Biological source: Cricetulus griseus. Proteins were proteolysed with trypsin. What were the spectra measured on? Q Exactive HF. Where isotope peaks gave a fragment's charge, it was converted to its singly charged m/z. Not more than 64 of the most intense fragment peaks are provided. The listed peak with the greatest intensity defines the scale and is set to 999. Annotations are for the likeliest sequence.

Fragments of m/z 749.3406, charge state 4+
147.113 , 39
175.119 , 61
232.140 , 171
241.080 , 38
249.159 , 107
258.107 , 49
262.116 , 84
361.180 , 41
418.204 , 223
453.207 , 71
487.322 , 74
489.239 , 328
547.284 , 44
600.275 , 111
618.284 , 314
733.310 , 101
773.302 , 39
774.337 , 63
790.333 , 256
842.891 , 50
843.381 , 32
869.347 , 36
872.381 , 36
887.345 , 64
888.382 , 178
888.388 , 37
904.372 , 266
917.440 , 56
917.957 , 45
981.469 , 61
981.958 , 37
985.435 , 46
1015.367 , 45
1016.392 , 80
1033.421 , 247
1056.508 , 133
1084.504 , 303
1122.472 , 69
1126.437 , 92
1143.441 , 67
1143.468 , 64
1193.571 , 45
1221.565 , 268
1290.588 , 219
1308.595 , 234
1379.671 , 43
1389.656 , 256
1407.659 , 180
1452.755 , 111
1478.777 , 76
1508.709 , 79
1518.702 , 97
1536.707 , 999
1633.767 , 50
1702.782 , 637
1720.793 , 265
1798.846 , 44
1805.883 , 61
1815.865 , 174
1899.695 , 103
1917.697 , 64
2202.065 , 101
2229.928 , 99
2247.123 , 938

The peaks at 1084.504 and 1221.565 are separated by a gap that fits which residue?
For a gap of 137.061, the match is histidine (H), with residue mass 137.059.

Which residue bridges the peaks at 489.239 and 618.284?
They sit 129.045 apart, and that matches glutamate (E) (residue mass 129.043).

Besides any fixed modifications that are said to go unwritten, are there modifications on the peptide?
Modifications to report: none.

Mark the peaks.
175.12  y1
232.14  y2
258.11  internal QE
361.18  y3
418.20  y4
453.21  internal HSVE
489.24  y5
600.28  y6-H2O
618.28  y6
733.31  y7
773.30  y8-NH3
774.34  b6
790.33  y8
887.35  y9-NH3
888.38  b7
904.37  y9
917.44  b16++
981.47  b17++
985.44  b8
1016.39  y10-NH3
1033.42  y10
1056.51  a9
1084.50  b9
1143.47  y11-H2O
1193.57  a10
1221.57  b10
1290.59  b11-H2O
1308.60  b11
1379.67  a12
1389.66  b12-H2O
1407.66  b12
1508.71  a13
1518.70  b13-H2O
1536.71  b13
1633.77  b14
1702.78  b15-H2O
1720.79  b15
1815.87  b16-H2O

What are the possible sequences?
FPDREENPVHSVEPSIQENGDEAGEGR (prob. 0.99)